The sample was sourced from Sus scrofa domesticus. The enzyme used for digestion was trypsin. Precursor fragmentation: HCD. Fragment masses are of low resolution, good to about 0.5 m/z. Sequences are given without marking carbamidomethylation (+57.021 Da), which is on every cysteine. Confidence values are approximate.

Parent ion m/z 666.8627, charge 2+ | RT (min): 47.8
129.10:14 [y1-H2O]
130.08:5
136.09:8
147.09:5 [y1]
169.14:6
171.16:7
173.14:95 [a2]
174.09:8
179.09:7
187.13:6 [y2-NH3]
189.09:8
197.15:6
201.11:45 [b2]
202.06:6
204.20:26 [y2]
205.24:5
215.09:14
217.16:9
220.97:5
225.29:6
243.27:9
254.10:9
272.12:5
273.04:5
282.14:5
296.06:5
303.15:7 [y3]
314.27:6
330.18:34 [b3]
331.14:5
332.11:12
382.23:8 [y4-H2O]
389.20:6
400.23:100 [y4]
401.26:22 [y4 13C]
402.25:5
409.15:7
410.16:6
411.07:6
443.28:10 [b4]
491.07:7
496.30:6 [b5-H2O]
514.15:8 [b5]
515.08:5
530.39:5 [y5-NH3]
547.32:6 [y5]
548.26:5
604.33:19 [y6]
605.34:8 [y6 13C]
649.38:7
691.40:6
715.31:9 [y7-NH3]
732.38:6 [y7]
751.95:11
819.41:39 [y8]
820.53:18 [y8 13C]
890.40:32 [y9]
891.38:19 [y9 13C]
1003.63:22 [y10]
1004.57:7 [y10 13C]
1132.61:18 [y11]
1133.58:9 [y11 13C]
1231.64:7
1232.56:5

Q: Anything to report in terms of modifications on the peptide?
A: The answer is no.

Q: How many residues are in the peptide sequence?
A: 13 residues.

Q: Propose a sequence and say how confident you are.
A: SIELASQGFPVGK - 0.99

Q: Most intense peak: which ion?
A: That peak, m/z 400.23, is y4: the last 4 residues (PVGK), charge 1+.

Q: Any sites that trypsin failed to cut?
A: The peptide contains none.

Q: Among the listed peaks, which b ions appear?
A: b2, b3, b4 and b5.